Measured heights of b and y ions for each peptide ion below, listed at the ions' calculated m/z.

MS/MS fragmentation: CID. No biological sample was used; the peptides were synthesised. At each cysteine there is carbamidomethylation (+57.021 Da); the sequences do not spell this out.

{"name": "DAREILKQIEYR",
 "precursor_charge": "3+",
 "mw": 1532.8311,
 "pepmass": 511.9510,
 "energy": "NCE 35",
 "ms2": [[175.119, 48, "y1"], [338.182, 999, "y2"], [343.172, 32, "b3"], [354.687, 81, "y5^2"], [413.743, 32, "b7^2"], [418.735, 226, "y6^2"], [467.225, 419, "y3"], [472.215, 129, "b4"], [475.277, 48, "y7^2"], [477.772, 419, "b8^2"], [531.819, 81, "y8^2"], [534.314, 97, "b9^2"], [580.309, 757, "y4"], [585.299, 338, "b5"], [596.340, 16, "y9^2"], [598.835, 322, "b10^2"], [680.367, 16, "b11^2"], [698.383, 999, "b6"], [708.367, 805, "y5"], [709.909, 32, "y11^2"], [826.478, 516, "b7"], [836.462, 81, "y6"]]}

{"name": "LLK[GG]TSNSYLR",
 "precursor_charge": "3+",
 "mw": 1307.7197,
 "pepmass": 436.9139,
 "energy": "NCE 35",
 "ms2": [[175.119, 30, "y1"], [226.137, 20, "y3^2"], [227.175, 240, "b2"], [269.653, 50, "y4^2"], [285.684, 40, "b4^2"], [288.203, 170, "y2"], [326.674, 80, "y5^2"], [329.200, 50, "b5^2"], [370.190, 30, "y6^2"], [386.222, 110, "b6^2"], [420.714, 110, "y7^2"], [429.738, 30, "b7^2"], [451.266, 240, "y3"], [469.313, 60, "b3"], [511.269, 30, "b8^2"], [538.298, 250, "y4"], [541.783, 999, "y8^2"], [567.811, 10, "b9^2"], [570.361, 30, "b4"], [598.325, 200, "y9^2"], [652.341, 60, "y5"], [657.393, 50, "b5"], [739.373, 10, "y6"], [771.436, 20, "b6"]]}

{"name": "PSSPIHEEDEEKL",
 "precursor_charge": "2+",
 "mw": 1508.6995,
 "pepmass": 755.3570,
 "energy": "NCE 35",
 "ms2": [[260.197, 90, "y2"], [272.124, 40, "b3"], [369.177, 50, "b4"], [389.239, 100, "y3"], [446.201, 10, "y7^2"], [482.261, 100, "b5"], [496.720, 40, "b9^2"], [514.730, 100, "y8^2"], [518.282, 160, "y4"], [561.241, 20, "b10^2"], [571.272, 30, "y9^2"], [619.320, 400, "b6"], [619.799, 160, "y10^2"], [625.762, 180, "b11^2"], [633.309, 120, "y5"], [663.315, 679, "y11^2"], [689.810, 999, "b12^2"], [706.831, 170, "y12^2"], [748.362, 50, "b7"], [762.352, 50, "y6"], [877.405, 180, "b8"], [891.394, 250, "y7"], [992.432, 440, "b9"], [1028.453, 420, "y8"], [1121.475, 420, "b10"], [1141.537, 50, "y9"], [1238.590, 330, "y10"], [1250.517, 749, "b11"], [1325.622, 60, "y11"], [1412.654, 20, "y12"]]}

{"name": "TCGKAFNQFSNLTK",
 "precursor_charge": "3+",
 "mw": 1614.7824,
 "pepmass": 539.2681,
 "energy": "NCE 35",
 "ms2": [[248.160, 22, "y2"], [262.086, 110, "b2"], [355.198, 22, "y6^2"], [390.179, 33, "b7^2"], [447.202, 22, "b4"], [454.208, 99, "b8^2"], [475.287, 33, "y4"], [476.248, 22, "y8^2"], [527.742, 176, "b9^2"], [562.320, 230, "y5"], [665.308, 44, "b6"], [677.859, 999, "y12^2"], [684.822, 44, "b12^2"], [709.388, 329, "y6"], [735.346, 11, "b13^2"], [757.875, 154, "y13^2"], [779.350, 33, "b7"], [837.446, 55, "y7"], [907.409, 11, "b8"]]}

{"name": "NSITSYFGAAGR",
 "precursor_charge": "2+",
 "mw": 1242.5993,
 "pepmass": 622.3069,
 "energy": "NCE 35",
 "ms2": [[202.082, 50, "b2"], [232.140, 70, "y2"], [303.178, 100, "y3"], [315.166, 320, "b3"], [374.215, 90, "y4"], [416.214, 120, "b4"], [431.236, 300, "y5"], [465.227, 10, "y9^2"], [503.246, 30, "b5"], [521.769, 100, "y10^2"], [565.285, 30, "y11^2"], [578.305, 370, "y6"], [666.309, 70, "b6"], [741.368, 220, "y7"], [813.378, 80, "b7"], [828.400, 350, "y8"], [870.399, 30, "b8"], [929.448, 999, "y9"], [941.436, 50, "b9"], [1012.473, 70, "b10"], [1042.532, 170, "y10"], [1069.495, 20, "b11"]]}

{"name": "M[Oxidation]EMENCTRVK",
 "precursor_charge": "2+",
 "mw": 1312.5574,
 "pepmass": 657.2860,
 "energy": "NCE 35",
 "ms2": [[246.181, 103, "y2"], [277.085, 276, "b2"], [389.205, 69, "y6^2"], [402.282, 310, "y3"], [408.126, 448, "b3"], [453.727, 69, "y7^2"], [503.330, 344, "y4"], [519.247, 999, "y8^2"], [534.699, 551, "b8^2"], [537.168, 310, "b4"], [584.233, 448, "b9^2"], [651.211, 69, "b5"], [663.361, 207, "y5"], [777.404, 930, "y6"], [811.242, 69, "b6"], [906.446, 689, "y7"], [912.290, 103, "b7"], [1037.487, 655, "y8"], [1068.391, 344, "b8"], [1166.529, 103, "y9"], [1167.459, 517, "b9"]]}

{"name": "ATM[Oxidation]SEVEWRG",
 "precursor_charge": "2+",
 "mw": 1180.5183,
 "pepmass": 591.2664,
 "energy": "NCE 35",
 "ms2": [[232.140, 110, "y2"], [320.127, 60, "b3"], [407.159, 40, "b4"], [418.220, 420, "y3"], [505.224, 599, "y8^2"], [536.202, 260, "b5"], [547.262, 589, "y4"], [553.750, 999, "b9^2"], [555.748, 100, "y9^2"], [635.271, 160, "b6"], [646.331, 649, "y5"], [764.313, 140, "b7"], [775.373, 140, "y6"], [862.405, 390, "y7"], [950.392, 90, "b8"], [1009.441, 90, "y8"]]}

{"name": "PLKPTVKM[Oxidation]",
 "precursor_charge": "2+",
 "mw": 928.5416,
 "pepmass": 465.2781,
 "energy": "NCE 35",
 "ms2": [[166.053, 120, "y1"], [211.144, 200, "b2"], [294.148, 70, "y2"], [339.239, 180, "b3"], [360.210, 230, "y6^2"], [382.755, 210, "b7^2"], [393.217, 20, "y3"], [416.752, 50, "y7^2"], [436.292, 20, "b4"], [494.264, 20, "y4"], [537.340, 10, "b5"], [591.317, 999, "y5"], [636.408, 120, "b6"], [719.412, 330, "y6"], [764.503, 170, "b7"], [832.496, 40, "y7"]]}

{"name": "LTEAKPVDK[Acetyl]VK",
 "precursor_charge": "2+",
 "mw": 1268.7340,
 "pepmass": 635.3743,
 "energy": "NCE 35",
 "ms2": [[215.139, 40, "b2"], [246.181, 10, "y2"], [344.182, 40, "b3"], [364.221, 10, "y6^2"], [415.219, 150, "b4"], [416.287, 220, "y3"], [428.269, 10, "y7^2"], [463.787, 70, "y8^2"], [512.787, 10, "b9^2"], [528.308, 90, "y9^2"], [531.314, 40, "y4"], [543.314, 60, "b5"], [578.832, 180, "y10^2"], [727.435, 999, "y6"], [739.435, 20, "b7"], [854.462, 170, "b8"], [855.530, 210, "y7"], [926.567, 180, "y8"], [1024.567, 30, "b9"], [1055.609, 60, "y9"], [1123.636, 90, "b10"]]}

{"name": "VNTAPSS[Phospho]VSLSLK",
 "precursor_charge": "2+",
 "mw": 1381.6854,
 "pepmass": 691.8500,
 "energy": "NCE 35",
 "ms2": [[214.119, 50, "b2"], [260.197, 20, "y2"], [315.166, 110, "b3"], [323.710, 20, "y6^2"], [347.229, 80, "y3"], [386.203, 190, "b4"], [450.726, 30, "y8^2"], [460.313, 30, "y4"], [483.256, 10, "b5"], [499.252, 160, "y9^2"], [534.770, 20, "y10^2"], [547.345, 90, "y5"], [570.288, 10, "b6"], [585.294, 90, "y11^2"], [642.316, 889, "y12^2"], [646.413, 30, "y6"], [900.444, 110, "y8"], [997.497, 999, "y9"], [1036.471, 10, "b10"], [1068.534, 90, "y10"], [1169.581, 90, "y11"], [1236.587, 10, "b12"]]}

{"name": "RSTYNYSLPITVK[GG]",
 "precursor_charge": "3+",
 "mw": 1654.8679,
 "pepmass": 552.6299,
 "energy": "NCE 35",
 "ms2": [[261.156, 320, "y1"], [311.651, 20, "b5^2"], [336.208, 300, "y5^2"], [360.224, 110, "y2"], [393.182, 140, "b6^2"], [436.698, 150, "b7^2"], [461.272, 340, "y3"], [493.241, 250, "b8^2"], [508.251, 30, "b4"], [517.798, 20, "y8^2"], [541.767, 60, "b9^2"], [574.356, 20, "y4"], [598.309, 140, "b10^2"], [622.294, 130, "b5"], [648.833, 180, "b11^2"], [671.409, 999, "y5"], [698.367, 160, "b12^2"], [706.875, 20, "y11^2"], [784.493, 80, "y6"], [785.358, 100, "b6"], [871.525, 140, "y7"], [872.390, 110, "b7"], [985.474, 160, "b8"]]}